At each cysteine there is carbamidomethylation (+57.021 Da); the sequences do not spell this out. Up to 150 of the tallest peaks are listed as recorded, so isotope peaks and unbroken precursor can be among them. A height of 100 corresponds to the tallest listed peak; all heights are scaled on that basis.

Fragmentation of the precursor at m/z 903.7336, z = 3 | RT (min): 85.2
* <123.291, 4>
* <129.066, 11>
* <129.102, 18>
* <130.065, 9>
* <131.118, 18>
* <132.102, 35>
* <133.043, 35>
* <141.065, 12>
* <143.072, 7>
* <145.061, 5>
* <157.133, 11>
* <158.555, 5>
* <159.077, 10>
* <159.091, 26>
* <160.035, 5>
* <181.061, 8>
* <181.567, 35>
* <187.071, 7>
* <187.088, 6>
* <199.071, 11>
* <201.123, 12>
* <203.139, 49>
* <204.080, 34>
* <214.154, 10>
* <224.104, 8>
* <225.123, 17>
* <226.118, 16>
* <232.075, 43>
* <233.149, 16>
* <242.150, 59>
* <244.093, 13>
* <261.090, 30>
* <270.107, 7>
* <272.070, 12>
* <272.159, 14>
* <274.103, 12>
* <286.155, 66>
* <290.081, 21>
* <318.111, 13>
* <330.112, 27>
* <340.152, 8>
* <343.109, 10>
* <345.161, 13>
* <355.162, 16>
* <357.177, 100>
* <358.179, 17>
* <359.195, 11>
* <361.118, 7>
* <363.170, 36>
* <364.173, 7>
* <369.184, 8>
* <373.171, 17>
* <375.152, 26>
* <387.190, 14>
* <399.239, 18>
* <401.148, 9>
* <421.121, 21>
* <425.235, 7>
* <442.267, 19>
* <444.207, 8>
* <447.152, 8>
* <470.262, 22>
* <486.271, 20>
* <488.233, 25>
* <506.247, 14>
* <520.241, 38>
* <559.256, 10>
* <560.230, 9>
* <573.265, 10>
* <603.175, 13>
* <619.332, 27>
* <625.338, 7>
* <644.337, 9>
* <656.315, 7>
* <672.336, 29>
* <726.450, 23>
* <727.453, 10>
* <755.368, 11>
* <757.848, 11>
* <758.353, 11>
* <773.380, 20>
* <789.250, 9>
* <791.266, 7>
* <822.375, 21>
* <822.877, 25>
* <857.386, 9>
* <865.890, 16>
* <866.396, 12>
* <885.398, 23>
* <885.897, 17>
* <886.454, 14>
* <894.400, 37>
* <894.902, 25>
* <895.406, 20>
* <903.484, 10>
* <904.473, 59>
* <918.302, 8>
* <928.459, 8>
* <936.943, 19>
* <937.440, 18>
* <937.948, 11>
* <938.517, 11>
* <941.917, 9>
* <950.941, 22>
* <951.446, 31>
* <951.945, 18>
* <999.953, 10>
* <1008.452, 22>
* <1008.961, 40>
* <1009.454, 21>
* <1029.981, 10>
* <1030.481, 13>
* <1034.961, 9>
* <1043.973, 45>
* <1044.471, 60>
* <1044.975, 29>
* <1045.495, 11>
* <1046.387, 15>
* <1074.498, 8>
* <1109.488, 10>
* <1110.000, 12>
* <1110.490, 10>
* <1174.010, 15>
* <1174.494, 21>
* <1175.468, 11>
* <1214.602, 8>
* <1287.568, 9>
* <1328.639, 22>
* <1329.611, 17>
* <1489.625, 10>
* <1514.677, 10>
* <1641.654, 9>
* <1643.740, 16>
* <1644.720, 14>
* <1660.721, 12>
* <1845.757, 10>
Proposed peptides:
* LQDIKKPDCDDWESGLN[Deamidated]AMECAL | 98%
Molecular formula: C113H177N29O42S3
Precursor mass error: +0.8 ppm
Cleavages seen: 16 of 22
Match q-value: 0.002
From protein: Ferritin heavy chain (FTH1, P02794)
Location: 83-105
Precursor neutral mass: 2708.179 Da
Order taken from the database: L1-Q2, P7-D8, C9-W12
Peaks accounted for: 357.177: b3; 1044.471: b18(2+) isotope; 242.150: b2; 203.139: y2; 1043.973: b18(2+); 1008.961: b17(2+) isotope; 894.400: b15(2+); 363.170: y3; 132.102: y1; 133.043: immonium C(cam); 951.446: b16(2+) isotope; 1044.975: b18(2+) 2nd isotope; 159.091: immonium W; 822.877: b13(2+) isotope; 894.902: b15(2+) isotope; 726.450: b6; 885.398: b15-H2O(2+); 1008.452: b17(2+); 470.262: b4; 950.941: b16(2+); 1009.454: b17(2+) 2nd isotope; 822.375: b13(2+); 421.121: internal MEC; 895.406: b15(2+) 2nd isotope; 442.267: a4; 951.945: b16(2+) 2nd isotope; 358.179: b3 isotope; 885.897: b15-H2O(2+) isotope; 373.171: internal SGLN[Deamidated]; 225.123: b2-NH3; 865.890: b14(2+); 1643.740: b13; 1174.010: b20(2+); 387.190: internal ESGL; 345.161: y3-H2O; 318.111: internal N[Deamidated]AM; 603.175: internal PDCDD; 866.396: b14(2+) isotope; 274.103: internal ESG; 938.517: b8; 757.848: b12(2+); 758.353: b12(2+) isotope; 1109.488: b19(2+); 1514.677: b12; 999.953: b17-NH3(2+); 343.109: internal ECA-H2O; 727.453: b6 isotope; 214.154: a2; 1034.961: b18-H2O(2+); 789.250: internal PDCDDW; 857.386: b14-NH3(2+); 340.152: b3-NH3; 447.152: internal N[Deamidated]AME; 361.118: internal ECA; 364.173: y3 isotope

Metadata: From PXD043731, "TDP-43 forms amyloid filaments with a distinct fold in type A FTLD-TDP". The sample was sourced from Homo sapiens. The peptides result from digestion with chymotrypsin. Recorded with HCD fragmentation (instrument: Orbitrap Eclipse).